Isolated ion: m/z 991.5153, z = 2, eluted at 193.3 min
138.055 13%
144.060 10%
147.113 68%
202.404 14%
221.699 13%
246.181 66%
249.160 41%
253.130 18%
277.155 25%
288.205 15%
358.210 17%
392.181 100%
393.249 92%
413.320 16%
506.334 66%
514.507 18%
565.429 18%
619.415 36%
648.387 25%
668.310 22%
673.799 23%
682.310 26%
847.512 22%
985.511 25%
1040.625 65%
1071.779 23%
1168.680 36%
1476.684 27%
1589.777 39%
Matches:
1. YLDYMQQGHNLLIFVK, probability 0.99
PTMs: none
Elemental formula: C93H140N22O24S
Calculated monoisotopic mass: 1981.0132 Da
Mass error: +1.5 ppm
Explained intensity: 73%
Taxon: Homo sapiens
Residues whose order the peaks leave open: Y1-L2, Y4-Q6, G8-L11
Ion assignments: 392.181 is b3, 393.249 is y3, 147.113 is y1, 246.181 is y2, 506.334 is y4, 1040.625 is y9, 249.160 is a2, 1589.777 is b13, 619.415 is y5, 1168.680 is y10, 1476.684 is b12, 682.310 is b11²⁺, 277.155 is b2, 673.799 is b11-NH3²⁺

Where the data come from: The biological material was derived from Homo sapiens. Sample details: material: peripheral blood mononuclear cell nuclear extract; treatment: none (nuclear proteome); extract: nuclear extract, FASP digest; method: label-free, SAX fractionation; fraction: SAX pH 4. Peptides were produced with trypsin as the protease. Fragment ions were generated by HCD.